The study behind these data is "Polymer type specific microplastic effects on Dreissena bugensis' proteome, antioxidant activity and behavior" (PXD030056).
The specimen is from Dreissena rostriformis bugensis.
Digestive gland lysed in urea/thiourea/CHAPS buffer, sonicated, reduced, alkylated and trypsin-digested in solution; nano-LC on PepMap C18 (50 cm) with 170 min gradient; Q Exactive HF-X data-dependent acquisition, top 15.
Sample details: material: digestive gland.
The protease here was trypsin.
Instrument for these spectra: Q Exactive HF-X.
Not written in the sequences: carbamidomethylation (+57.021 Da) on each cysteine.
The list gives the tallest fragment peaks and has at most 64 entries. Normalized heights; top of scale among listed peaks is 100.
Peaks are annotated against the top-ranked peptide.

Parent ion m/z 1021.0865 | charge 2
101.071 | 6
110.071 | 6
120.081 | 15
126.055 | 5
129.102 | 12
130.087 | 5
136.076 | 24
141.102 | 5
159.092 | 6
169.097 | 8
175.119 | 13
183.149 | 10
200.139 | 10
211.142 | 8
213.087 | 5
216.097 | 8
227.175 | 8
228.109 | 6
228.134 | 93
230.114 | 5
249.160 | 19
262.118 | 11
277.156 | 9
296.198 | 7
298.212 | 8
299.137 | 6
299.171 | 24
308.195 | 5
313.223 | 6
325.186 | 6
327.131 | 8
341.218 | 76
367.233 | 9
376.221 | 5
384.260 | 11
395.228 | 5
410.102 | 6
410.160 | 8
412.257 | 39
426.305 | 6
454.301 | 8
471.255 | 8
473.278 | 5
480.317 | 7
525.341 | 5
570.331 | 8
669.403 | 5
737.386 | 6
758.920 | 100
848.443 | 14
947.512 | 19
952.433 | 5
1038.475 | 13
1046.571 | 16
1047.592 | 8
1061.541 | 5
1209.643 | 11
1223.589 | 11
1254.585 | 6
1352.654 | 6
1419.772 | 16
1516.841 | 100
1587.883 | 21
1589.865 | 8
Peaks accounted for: y1 (175.12), y7 (848.44), y8 (947.51), y9 (1046.57), y10 (1209.64), y12 (1419.77), y13 (1516.84), y13^2 (758.92), y14 (1587.88), b2 (228.13), b3 (341.22), b4 (454.30), b5 (525.34), a2 (200.14), a3 (313.22), a4 (426.31), int(AP-CO) (141.10), int(AP) (169.10), int(PL-CO) (183.15), int(PL) (211.14), int(LI) (227.18), int(TQ) (230.11), int(LY-CO) (249.16), int(LY) (277.16), int(LIA) (298.21), int(PPL) (308.20), int(LYV) (376.22), int(NLIA) (412.26), int(PPLY) (471.26), int(PLYV) (473.28), int(PPLYV) (570.33), imm Q (101.07), imm Y (136.08)
Best candidate: INLIAPPLYVVTTQTLER
Reliability: confident, 99%
Mods: none; Calculated monoisotopic mass: 2040.1619 Da; Precursor error: -1.7 ppm; Share of listed intensity explained: 73%; Bond coverage: 10 of 17; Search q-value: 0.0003; Protein: Eukaryotic translation initiation factor 2 subunit 1 (DPMN_091790, A0A9D4R116); Residues: 145-162; Order not shown by the fragments: I1-N2, P7-L8, T12-E17